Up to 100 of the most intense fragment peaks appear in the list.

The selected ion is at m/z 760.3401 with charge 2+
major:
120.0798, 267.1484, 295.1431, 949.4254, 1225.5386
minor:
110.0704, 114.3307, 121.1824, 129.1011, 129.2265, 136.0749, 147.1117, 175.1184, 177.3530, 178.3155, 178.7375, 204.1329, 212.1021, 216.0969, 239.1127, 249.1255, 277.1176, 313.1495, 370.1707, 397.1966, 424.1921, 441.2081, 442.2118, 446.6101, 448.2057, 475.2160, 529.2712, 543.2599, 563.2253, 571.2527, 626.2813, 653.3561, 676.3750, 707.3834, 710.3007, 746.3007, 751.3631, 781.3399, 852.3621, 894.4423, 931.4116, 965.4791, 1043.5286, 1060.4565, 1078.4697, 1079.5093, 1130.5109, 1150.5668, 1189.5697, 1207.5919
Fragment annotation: y1 +K 147.1117 | y2 +G 204.1329 | y4 +ED 448.2057 | y5 +D 563.2253 | y6 +F 710.3007 | y7 +A 781.3399 | y8 +A 852.3621 | y9 +P 949.4254 | y9^2 475.2160 | y10 +E 1078.4697 | y11 +F 1225.5386 | b2 +FF 295.1431 | b3 +F 442.2118 | b4 +E 571.2527 | y1-H2O 129.1011 | y9-H2O 931.4116 | y10-H2O 1060.4565 | a2 267.1484 | a4 543.2599 | internal FE-CO 249.1255 | internal FE 277.1176 | F immonium 120.0798
Best candidate: FFFEPAAFDEDGK
Match probability: 99%
PTMs: none; Molecular formula: C73H94N14O22; Theoretical neutral mass: 1518.6667 Da; Error: -0.7 ppm; Matched intensity: 67%; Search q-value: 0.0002; Observed mass: 1518.666 Da

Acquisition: The study covers Yarrowia lipolytica and Rhodotorula toruloides. Sample conditions: strain: IFO0880; material: cells; method: label-free data-dependent acquisition, Orbitrap Fusion Lumos. Proteolysis was carried out with trypsin. Acquired with HCD fragmentation.